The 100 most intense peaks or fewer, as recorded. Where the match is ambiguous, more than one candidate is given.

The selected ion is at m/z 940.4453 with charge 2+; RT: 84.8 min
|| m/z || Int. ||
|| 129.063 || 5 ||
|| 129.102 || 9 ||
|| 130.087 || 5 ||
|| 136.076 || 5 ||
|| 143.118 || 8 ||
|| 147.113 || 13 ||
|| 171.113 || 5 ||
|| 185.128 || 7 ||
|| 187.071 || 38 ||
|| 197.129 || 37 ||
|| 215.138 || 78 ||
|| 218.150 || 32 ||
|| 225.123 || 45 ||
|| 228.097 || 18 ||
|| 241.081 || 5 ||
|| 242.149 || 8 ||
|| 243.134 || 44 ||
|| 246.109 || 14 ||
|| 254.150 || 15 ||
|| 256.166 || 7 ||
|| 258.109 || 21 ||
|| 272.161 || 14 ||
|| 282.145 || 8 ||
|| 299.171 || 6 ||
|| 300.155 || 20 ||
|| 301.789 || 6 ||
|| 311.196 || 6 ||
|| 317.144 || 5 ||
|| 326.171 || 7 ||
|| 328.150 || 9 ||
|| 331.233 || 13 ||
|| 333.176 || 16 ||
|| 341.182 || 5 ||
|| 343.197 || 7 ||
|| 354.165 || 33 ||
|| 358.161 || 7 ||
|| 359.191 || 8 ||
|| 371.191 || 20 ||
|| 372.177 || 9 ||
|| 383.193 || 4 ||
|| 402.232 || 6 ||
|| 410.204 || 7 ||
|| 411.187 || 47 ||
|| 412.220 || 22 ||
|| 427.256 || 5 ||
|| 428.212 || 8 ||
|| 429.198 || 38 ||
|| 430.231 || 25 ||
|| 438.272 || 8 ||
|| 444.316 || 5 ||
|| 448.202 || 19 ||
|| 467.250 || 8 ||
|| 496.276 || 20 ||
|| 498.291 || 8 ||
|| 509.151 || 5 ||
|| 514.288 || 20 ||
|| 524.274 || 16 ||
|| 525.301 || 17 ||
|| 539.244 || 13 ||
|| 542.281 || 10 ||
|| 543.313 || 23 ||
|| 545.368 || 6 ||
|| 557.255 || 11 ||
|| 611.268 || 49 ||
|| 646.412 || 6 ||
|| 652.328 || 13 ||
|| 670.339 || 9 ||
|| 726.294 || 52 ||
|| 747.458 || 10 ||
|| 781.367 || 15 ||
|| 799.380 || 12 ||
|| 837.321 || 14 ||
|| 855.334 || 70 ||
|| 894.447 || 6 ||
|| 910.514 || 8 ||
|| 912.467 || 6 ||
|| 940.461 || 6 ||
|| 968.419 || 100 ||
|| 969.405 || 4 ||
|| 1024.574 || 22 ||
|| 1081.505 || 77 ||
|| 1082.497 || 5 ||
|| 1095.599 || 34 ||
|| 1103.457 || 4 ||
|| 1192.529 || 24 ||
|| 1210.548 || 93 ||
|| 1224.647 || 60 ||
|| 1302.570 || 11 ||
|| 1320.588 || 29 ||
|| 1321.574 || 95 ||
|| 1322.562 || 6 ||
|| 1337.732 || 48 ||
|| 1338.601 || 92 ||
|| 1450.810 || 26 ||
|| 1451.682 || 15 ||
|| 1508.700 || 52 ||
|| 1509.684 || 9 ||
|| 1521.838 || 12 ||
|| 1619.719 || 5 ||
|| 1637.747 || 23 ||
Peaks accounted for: 147.11 [y1 +K], 218.15 [y2 +A], 333.18 [y3 +D], 448.20 [y4 +D], 611.27 [y5 +Y], 726.29 [y6 +D], 855.33 [y7 +E], 968.42 [y8 +L], 1081.51 [y9 +L], 1210.55 [y10 +E], 1338.60 [y11 +Q], 1451.68 [y12 +I], 1508.70 [y13 +G], 1637.75 [y14 +E], 243.13 [b2 +EI], 372.18 [b3 +E], 429.20 [b4 +G], 542.28 [b5 +I], 670.34 [b6 +Q], 799.38 [b7 +E], 912.47 [b8 +L], 129.10 [y1-H2O], 130.09 [y1-NH3], 837.32 [y7-H2O], 1192.53 [y10-H2O], 1320.59 [y11-H2O], 1321.57 [y11-NH3], 225.12 [b2-H2O], 354.17 [b3-H2O], 411.19 [b4-H2O], 524.27 [b5-H2O], 652.33 [b6-H2O], 781.37 [b7-H2O], 894.45 [b8-H2O], 215.14 [a2], 514.29 [a5], 143.12 [int. GI-CO], 171.11 [int. GI], 187.07 [int. EG], 242.15 [int. IQ], 258.11 [int. QE], 282.15 [int. IEG-H2O], 299.17 [int. GIQ], 300.16 [int. IEG], 358.16 [int. LED], 371.19 [int. IQE], 428.21 [int. EGIQ], 509.15 [int. DYDD], 136.08 [imm(Y)]
Suggested sequence: EIEGIQELLEDYDDAK
Assignment confidence: 99%
Calculated mass: 1878.8735 Da
Mass error: +1.4 ppm
Matched intensity: 69%
Bonds covered: 14 of 15
Protein match: Geranylgeranyl transferase type-2 subunit alpha (SMACR_02326, A0A8S8ZYE0)
Species: Sordaria macrospora
Stretches of unproven order: E1-I2

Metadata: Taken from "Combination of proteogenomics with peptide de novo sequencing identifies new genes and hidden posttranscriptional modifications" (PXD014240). This sample is of Sordaria macrospora origin. Sample conditions: strain: R19027 (wild type); genotype: wild type; genome: PRJNA391581; material: mycelium; time: 7 days; medium: BMM liquid medium; method: trypsin digestion, pH 8. Enzymatic digestion was performed using trypsin.